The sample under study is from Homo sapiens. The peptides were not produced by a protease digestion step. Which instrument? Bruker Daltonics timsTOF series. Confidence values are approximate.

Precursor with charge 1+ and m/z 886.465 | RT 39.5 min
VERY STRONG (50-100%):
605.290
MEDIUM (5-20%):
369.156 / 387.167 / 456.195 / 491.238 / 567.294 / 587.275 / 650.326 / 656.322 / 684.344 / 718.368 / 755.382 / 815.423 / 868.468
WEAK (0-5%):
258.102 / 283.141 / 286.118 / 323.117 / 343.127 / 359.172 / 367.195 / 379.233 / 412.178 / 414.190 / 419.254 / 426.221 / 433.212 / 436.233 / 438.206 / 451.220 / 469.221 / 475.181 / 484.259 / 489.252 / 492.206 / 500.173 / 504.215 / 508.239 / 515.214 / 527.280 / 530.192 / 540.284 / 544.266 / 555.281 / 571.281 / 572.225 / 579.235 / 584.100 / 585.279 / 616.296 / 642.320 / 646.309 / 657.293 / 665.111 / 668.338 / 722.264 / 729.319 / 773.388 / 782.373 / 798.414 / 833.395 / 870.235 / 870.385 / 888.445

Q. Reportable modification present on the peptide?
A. No, none.

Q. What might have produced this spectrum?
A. APLPGMTSL
ID confidence: 99%
Other contenders: none in contention

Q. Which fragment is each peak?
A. [(286.118, "internal PGM"), (379.233, "b4"), (387.167, "internal PGMT"), (433.212, "y4-H2O"), (451.220, "y4"), (508.239, "y5"), (567.294, "b6"), (587.275, "y6-H2O"), (605.290, "y6"), (650.326, "b7-H2O"), (668.338, "b7"), (718.368, "y7"), (755.382, "b8"), (815.423, "y8"), (868.468, "parent-H2O")]

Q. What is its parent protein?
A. Nuclear transcription factor Y subunit gamma (NFYC, Q13952), residues 404 to 412.

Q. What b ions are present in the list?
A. b4, b6, b7 and b8.